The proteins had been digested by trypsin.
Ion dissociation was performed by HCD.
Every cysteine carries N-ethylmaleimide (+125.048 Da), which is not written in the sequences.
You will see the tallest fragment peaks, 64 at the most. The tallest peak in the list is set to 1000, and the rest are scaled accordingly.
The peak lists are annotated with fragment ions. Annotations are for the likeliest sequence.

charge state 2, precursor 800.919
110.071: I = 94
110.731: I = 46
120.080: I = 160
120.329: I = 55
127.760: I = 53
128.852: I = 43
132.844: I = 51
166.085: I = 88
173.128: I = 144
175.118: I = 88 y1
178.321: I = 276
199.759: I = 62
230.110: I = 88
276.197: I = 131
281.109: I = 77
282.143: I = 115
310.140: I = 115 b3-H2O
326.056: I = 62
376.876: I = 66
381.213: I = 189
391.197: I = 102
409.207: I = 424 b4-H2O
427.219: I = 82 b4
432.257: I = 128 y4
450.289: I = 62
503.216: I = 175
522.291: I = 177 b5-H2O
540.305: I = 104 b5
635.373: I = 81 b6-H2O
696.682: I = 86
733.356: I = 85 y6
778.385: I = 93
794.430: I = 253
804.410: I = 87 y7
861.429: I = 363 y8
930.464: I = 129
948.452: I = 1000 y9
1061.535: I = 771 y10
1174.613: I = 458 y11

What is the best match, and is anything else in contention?
EPTVLLSGAWDGTVR
How sure: 0.99